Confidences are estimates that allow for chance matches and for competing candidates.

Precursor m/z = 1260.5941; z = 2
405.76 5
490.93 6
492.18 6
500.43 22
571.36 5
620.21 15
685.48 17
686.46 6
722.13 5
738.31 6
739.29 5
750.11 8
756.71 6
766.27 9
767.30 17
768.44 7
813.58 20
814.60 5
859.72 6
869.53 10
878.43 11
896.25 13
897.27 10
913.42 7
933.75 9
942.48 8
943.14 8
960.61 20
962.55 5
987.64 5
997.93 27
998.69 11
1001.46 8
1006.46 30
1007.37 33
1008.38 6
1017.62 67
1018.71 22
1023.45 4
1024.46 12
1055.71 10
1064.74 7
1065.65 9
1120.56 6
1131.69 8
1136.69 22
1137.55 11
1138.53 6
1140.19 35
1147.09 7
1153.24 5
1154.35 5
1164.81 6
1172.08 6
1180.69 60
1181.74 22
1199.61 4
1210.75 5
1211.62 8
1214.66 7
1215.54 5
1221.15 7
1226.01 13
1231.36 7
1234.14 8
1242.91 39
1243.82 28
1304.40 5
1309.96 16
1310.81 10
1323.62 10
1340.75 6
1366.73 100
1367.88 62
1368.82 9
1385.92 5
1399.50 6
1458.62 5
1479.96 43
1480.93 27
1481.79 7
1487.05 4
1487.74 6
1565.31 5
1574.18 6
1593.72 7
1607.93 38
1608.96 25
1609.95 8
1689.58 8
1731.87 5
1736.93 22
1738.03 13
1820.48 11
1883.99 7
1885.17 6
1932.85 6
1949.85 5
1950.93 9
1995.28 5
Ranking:
1. QNC[Trioxidation]DQFEKLGEYGFQNALIVR (0.85)
Elemental formula: C109H166N30O37S | Monoisotopic mass: 2519.1751 Da | Share of listed intensity explained: 56% | Bonds covered: 14 of 20 | Protein match: Albumin (ALB, P02769) | Precursor neutral mass: 2519.174 Da
Annotated peaks: y4 (500.43) | y5 +A (571.36) | y6 +N (685.48) | y7 +Q (813.58) | y8 +F (960.61) | y9 +G (1017.62) | y10 +Y (1180.69) | y12 +GE (1366.73) | y13 +L (1479.96) | y14 +K (1607.93) | y15 +E (1736.93) | y16 +F (1883.99) | y17 2+ +Q (1006.46) | b7 (913.42) | b10 +KLG (1211.62) | b16 (1949.85) | y16-H2O 2+ (933.75) | b4-NH3 (492.18) | b5-NH3 (620.21) | b6-H2O (766.27) | b6-NH3 (767.30) | b7-NH3 (896.25) | b8-H2O (1023.45) | b8-NH3 (1024.46) | b11-NH3 (1323.62) | b16-NH3 (1932.85) | y6 iso1 (686.46) | b6-NH3 iso1 (768.44) | y7 iso1 (814.60) | y9 iso1 (1018.71) | y10 iso1 (1181.74) | y12 iso1 (1367.88) | y13 iso1 (1480.93) | y14 iso1 (1608.96) | y15 iso1 (1738.03) | y16 iso1 (1885.17)

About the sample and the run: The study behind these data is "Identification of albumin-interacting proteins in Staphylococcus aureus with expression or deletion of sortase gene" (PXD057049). Sample organism: Staphylococcus aureus. Conditions of this sample: genotype: srtA deletion; treatment: albumin bait; extract: albumin pull-down. Enzyme used for proteolysis: trypsin. Instrument: LTQ Orbitrap Elite (fragmentation by CID). Fragments were measured at unit resolution, so match them within 0.5 m/z.